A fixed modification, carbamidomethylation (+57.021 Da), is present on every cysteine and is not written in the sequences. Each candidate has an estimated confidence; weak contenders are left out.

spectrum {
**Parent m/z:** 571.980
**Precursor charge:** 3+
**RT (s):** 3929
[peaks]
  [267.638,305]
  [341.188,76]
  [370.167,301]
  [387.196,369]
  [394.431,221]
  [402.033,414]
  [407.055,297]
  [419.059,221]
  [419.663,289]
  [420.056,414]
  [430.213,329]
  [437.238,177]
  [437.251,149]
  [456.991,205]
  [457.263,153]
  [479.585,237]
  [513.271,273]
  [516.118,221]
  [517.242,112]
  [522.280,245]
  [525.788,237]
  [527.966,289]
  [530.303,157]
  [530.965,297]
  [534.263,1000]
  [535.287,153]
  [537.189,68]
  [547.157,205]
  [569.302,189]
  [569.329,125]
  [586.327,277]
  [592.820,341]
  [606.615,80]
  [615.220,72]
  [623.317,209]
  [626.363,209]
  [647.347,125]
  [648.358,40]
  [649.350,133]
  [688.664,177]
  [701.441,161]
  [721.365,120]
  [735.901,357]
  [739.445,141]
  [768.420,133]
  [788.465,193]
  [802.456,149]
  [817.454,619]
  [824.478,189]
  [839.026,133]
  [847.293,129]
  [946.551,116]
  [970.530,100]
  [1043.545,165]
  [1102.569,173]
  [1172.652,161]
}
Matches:
1. DKWLKPEGLIFPDR (0.99)
Calculated monoisotopic mass: 1712.9250 Da; Matched intensity: 38%
Peaks accounted for:
387.196  y3 +PDR
534.263  y4 +F
267.638  y4^2
647.347  y5 +I
817.454  y7 +GL
1043.545  y9 +PE
522.280  y9^2
586.327  y10^2 +K
735.901  y12^2 +WL
430.213  b3 +DKW
370.167  y3-NH3
517.242  y4-NH3
513.271  y9-H2O^2
525.788  b9-NH3^2

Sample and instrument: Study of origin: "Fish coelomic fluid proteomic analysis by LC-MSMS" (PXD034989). Enzymatic digestion was performed using trypsin. The instrument was timsTOF Pro.